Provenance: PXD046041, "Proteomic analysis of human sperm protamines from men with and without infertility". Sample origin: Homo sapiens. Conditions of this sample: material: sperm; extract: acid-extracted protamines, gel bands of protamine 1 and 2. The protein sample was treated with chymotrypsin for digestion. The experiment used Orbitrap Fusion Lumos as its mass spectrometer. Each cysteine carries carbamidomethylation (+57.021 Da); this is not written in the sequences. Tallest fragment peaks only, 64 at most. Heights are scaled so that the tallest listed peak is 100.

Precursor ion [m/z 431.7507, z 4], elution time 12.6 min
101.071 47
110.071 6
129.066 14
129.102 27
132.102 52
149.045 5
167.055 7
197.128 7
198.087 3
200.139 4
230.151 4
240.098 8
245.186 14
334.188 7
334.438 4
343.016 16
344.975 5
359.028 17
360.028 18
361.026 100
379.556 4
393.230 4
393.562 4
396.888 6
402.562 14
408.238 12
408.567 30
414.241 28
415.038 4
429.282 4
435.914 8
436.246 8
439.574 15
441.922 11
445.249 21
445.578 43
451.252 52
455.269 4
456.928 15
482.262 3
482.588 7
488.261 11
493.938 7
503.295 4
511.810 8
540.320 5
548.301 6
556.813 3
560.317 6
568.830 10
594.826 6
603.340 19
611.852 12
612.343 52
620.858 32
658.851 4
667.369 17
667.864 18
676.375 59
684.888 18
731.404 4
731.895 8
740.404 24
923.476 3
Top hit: KATKSKQHLGGSQQLL (99%)
Theoretical neutral mass: 1722.9741 Da | Precursor mass error: -0.2 ppm | Matched intensity: 46% | Cleavages seen: 10 of 15 | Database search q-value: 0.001 | Protein's organism: Homo sapiens | Observed mass: 1722.974 Da | Specificity: one end was not made by the enzyme
Identified fragments:
- 101.071: immonium Q
- 110.071: immonium H
- 132.102: y1
- 200.139: b2
- 230.151: TK internal
- 245.186: y2
- 379.556: b11+++
- 408.567: b12+++
- 429.282: b4
- 451.252: b13+++
- 455.269: b8++
- 493.938: b14+++
- 503.295: b9-NH3++
- 511.810: b9++
- 540.320: b10++
- 560.317: b11-NH3++
- 568.830: b11++
- 603.340: b12-H2O++
- 612.343: b12++
- 667.369: b13-H2O++
- 667.864: b13-NH3++
- 676.375: b13++
- 731.404: b14-H2O++
- 731.895: b14-NH3++
- 740.404: b14++